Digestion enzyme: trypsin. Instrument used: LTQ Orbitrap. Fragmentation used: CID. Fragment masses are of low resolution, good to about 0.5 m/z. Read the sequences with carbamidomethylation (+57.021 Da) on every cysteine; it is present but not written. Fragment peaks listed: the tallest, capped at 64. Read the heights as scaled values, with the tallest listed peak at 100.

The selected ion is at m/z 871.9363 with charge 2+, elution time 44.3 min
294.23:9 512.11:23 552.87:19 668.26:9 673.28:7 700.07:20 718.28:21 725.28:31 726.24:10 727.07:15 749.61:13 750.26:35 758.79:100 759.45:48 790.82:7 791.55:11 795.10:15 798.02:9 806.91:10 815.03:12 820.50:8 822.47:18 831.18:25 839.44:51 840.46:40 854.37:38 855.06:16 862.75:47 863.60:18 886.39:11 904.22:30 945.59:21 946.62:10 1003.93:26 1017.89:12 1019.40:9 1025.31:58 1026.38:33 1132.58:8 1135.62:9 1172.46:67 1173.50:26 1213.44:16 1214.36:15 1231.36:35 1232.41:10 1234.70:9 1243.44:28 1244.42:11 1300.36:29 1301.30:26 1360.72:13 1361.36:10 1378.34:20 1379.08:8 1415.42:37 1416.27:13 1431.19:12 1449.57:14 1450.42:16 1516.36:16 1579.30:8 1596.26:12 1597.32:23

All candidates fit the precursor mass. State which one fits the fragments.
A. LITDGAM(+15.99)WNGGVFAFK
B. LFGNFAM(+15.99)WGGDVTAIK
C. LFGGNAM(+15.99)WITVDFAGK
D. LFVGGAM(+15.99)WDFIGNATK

Selected: A, LITDGAM(+15.99)WNGGVFAFK. Matched fragment ions of the b and y series: 20 for A, 3 for B, 2 for C and 3 for D.

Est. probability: 99%
Annotation: 512.11 y_4+, 668.26 y_6+, 725.28 y_7+, 839.44 y_8+, 1025.31 y_9+, 1172.46 y_10+, 1243.44 y_11+, 1300.36 y_12+, 1415.42 y_13+, 758.79 y_14++, 718.28 b_7+, 904.22 b_8+, 1231.36 b_12+, 1378.34 b_13+, 1449.57 b_14+, 700.07 b_7-H2O+, 1213.44 b_12-H2O+, 1361.36 b_13-NH3+, 862.75 prec-H2O++, 726.24 y_7+ iso1, 1026.38 y_9+ iso1, 1173.50 y_10+ iso1, 1232.41 b_12+ iso1, 1244.42 y_11+ iso1, 1301.30 y_12+ iso1, 1416.27 y_13+ iso1